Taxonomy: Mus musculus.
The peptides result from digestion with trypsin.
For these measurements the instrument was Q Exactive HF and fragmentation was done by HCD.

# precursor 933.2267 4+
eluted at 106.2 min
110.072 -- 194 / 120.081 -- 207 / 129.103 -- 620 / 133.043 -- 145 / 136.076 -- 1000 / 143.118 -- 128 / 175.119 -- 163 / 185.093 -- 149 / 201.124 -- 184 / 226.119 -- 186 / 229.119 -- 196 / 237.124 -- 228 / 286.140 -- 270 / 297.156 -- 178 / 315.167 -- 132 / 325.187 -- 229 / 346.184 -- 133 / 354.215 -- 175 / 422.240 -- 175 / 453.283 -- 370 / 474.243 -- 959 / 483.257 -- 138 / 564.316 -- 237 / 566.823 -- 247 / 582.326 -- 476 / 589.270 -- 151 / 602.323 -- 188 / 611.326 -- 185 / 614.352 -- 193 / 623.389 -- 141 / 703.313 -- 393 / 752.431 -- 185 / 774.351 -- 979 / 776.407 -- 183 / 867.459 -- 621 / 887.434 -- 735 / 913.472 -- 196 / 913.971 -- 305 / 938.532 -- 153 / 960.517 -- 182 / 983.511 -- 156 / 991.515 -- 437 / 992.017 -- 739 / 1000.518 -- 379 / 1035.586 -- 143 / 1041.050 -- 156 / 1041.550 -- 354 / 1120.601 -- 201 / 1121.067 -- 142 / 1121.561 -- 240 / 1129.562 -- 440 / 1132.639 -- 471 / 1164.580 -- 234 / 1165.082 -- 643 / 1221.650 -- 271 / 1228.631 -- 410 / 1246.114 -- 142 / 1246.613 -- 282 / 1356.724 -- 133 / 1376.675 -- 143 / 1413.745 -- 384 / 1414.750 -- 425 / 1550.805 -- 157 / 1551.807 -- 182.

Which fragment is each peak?
imm(H): 110.072
imm(F): 120.081
imm(C(cam)): 133.043
imm(Y): 136.076
y1: 175.119
int(ID-28): 201.124
int(GPA): 226.119
int(ID): 229.119
int(GID): 286.140
b3-18: 297.156
b3: 315.167
int(GPAV): 325.187
y3: 346.184
int(KGPA): 354.215
y4: 474.243
b5: 483.257
b6-18: 564.316
b6: 582.326
y5: 589.270
b13-18^2+: 611.326
y6: 703.313
b8: 752.431
y7: 774.351
b9: 867.459
y8: 887.434
y16^2+: 913.472
y16^2+ iso1: 913.971
y18^2+: 991.515
y18^2+ iso1: 992.017
y9: 1000.518
y19^2+: 1041.050
y19^2+ iso1: 1041.550
b12-18: 1120.601
y20^2+: 1121.067
y20^2+ iso1: 1121.561
y10: 1129.562
y21^2+: 1164.580
b13-18: 1221.650
y11: 1228.631
y22^2+: 1246.114
y22^2+ iso1: 1246.613
y12: 1356.724
y13: 1413.745
y13 iso1: 1414.750
y14: 1550.805
y14 iso1: 1551.807

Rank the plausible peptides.
1. (ac)-SKGPAVGIDLGTTYSC(cam)VGVFQHGKVEIIANDQGNR 99%

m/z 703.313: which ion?
The ion at m/z 703.313 is y6, corresponding to the last 6 residues (NDQGNR), charge 1+.